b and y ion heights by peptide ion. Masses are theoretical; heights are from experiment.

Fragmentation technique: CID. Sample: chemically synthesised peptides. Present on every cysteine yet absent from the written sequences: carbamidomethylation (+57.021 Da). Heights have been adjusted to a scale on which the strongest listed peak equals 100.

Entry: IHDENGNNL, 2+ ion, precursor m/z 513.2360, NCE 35
246.145,15% = y2 | 251.150,5% = b2 | 333.646,1% = b6^2 | 360.188,3% = y3 |
366.177,2% = b3 | 390.667,2% = b7^2 | 417.209,8% = y4 | 447.689,100% = b8^2 |
456.694,7% = y8^2 | 531.252,7% = y5 | 609.263,14% = b5 | 660.295,1% = y6 |
666.284,5% = b6 | 775.322,5% = y7 | 780.327,30% = b7 | 894.370,22% = b8 |
912.381,2% = y8

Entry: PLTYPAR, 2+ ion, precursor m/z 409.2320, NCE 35
175.119,1% = y1 | 211.144,25% = b2 | 246.156,1% = y2 | 253.640,1% = y4^2 |
304.164,1% = y5^2 | 312.192,10% = b3 | 343.209,13% = y3 | 360.706,1% = y6^2 |
475.255,3% = b4 | 506.272,16% = y4 | 572.308,1% = b5 | 607.320,100% = y5 |
643.345,1% = b6 | 720.404,8% = y6

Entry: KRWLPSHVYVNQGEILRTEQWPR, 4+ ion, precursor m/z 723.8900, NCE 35
227.811,1% = b5^3 | 236.145,1% = b3^2 | 256.822,1% = b6^3 | 272.172,1% = y2 |
285.203,1% = b2 | 324.839,1% = y7^3 | 335.531,1% = b8^3 | 341.213,1% = b5^2 |
358.180,1% = y5^2 | 400.228,1% = y9^3 | 422.908,1% = b10^3 | 443.242,1% = y10^3 |
453.259,18% = b7^2 | 458.251,1% = y3 | 462.249,1% = y11^3 | 471.283,2% = b3 |
502.793,20% = b8^2 | 503.609,13% = b12^3 | 504.935,1% = y12^3 | 522.616,1% = b13^3 |
543.296,3% = y8^2 | 565.630,1% = b14^3 | 584.325,14% = b9^2 | 584.367,14% = b4 |
586.310,4% = y4 | 599.838,7% = y9^2 | 603.325,2% = b15^3 | 630.327,2% = y15^3 |
633.859,10% = b10^2 | 663.350,1% = y16^3 | 664.359,4% = y10^2 | 681.419,5% = b5 |
690.880,8% = b11^2 | 692.870,8% = y11^2 | 693.053,8% = b17^3 | 715.352,10% = y5 |
726.736,1% = b18^3 | 754.910,4% = b12^2 | 756.900,7% = y12^2 | 768.452,3% = b6 |
769.750,2% = b19^3 | 770.398,6% = y19^3 | 783.420,3% = b13^2 | 808.092,2% = y20^3 |
812.436,2% = b20^3 | 813.921,18% = y13^2 | 816.400,2% = y6 | 847.942,3% = b14^2 |
863.455,33% = y14^2 | 874.463,2% = b21^3 | 904.484,2% = b15^2 | 905.510,6% = b7 |
906.814,4% = b22^3 | 944.987,100% = y15^2 | 972.501,1% = y7 | 994.521,33% = y16^2 |
1004.579,2% = b8 | 1063.051,1% = y17^2 | 1085.585,1% = y8 | 1089.600,1% = b18^2 |
1106.567,1% = y18^2 | 1154.121,1% = b19^2 | 1155.093,1% = y19^2 | 1167.642,1% = b9 |
1198.669,1% = y9 | 1211.635,1% = y20^2 | 1266.711,1% = b10 | 1304.675,1% = y21^2 |
1311.190,1% = b21^2 | 1359.717,1% = b22^2 | 1380.754,1% = b11 | 1382.725,1% = y22^2 |
1508.812,1% = b12 | 1626.835,1% = y13